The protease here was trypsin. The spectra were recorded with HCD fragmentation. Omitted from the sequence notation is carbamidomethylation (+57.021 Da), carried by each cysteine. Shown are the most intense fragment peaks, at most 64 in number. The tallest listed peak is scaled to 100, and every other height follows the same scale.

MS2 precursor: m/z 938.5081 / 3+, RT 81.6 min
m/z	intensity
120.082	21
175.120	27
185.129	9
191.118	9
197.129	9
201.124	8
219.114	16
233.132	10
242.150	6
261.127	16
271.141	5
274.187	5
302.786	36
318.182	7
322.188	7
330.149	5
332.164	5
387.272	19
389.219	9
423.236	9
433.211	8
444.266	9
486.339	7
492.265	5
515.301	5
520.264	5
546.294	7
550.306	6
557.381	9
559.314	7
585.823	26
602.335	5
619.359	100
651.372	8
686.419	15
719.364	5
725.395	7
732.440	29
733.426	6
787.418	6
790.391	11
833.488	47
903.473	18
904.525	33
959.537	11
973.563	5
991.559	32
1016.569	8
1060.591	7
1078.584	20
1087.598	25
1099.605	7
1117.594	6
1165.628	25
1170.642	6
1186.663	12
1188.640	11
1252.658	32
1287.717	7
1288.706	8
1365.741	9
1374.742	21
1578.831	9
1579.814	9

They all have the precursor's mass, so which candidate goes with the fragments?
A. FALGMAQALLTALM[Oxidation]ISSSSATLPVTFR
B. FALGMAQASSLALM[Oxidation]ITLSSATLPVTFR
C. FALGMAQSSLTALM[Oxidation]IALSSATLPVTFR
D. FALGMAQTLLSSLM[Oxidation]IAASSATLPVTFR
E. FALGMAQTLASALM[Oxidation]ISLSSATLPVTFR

Pick A, FALGMAQALLTALM[Oxidation]ISSSSATLPVTFR. Matching the b and y ions to the spectrum gives 21 for A, 14 for B, 13 for C, 13 for D and 13 for E.

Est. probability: 0.99
What each peak is: 120.082 imm(F), 175.120 y1, 185.129 int AL, 191.118 a2, 197.129 int PV, 201.124 int IS, 219.114 b2, 233.132 int LM[Oxidation]-CO, 242.150 int ALG, 261.127 int LM[Oxidation], 271.141 int AQA, 322.188 y2, 332.164 int ALM[Oxidation], 389.219 b4, 423.236 y3, 433.211 int TALM[Oxidation], 492.265 a5, 520.264 b5, 602.335 y5-NH3, 619.359 y5, 719.364 b7, 732.440 y6, 790.391 b8, 833.488 y7, 903.473 b9, 904.525 y8, 973.563 y9-H2O, 991.559 y9, 1016.569 b10, 1060.591 y10-H2O, 1078.584 y10, 1099.605 b11-H2O, 1117.594 b11, 1165.628 y11, 1170.642 b12-H2O, 1188.640 b12, 1252.658 y12, 1365.741 y13